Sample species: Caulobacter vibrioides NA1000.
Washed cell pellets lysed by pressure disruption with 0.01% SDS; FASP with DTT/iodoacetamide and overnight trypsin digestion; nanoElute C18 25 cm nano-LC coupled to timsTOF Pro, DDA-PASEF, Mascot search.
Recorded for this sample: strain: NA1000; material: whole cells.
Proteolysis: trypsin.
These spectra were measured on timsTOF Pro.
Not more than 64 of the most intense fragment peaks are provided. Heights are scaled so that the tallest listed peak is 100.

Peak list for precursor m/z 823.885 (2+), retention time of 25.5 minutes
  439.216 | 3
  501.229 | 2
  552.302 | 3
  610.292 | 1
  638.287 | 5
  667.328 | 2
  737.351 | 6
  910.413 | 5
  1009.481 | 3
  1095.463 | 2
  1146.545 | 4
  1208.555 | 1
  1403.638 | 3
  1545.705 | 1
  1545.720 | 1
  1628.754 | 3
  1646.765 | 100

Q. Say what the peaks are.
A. y3 at 439.216; y4 at 552.302; y5 at 667.328; y8 at 910.413; y9 at 1009.481; y10 at 1146.545; y13 at 1403.638; y15 at 1545.720; b6 at 501.229; b7 at 638.287; b8 at 737.351; b12 at 1095.463; b13 at 1208.555; a7 at 610.292; p at 1646.765

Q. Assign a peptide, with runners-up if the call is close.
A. TAAGAEHVGADDLYEK
Confidence: very high

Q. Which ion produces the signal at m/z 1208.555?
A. The peak at m/z 1208.555 comes from b13, that is, the first 13 residues (TAAGAEHVGADDL), charge 1+.

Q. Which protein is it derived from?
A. Large ribosomal subunit protein uL1 (rplA, B8H0P3), residues 86 to 101.

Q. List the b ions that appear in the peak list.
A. b6, b7, b8, b12 and b13.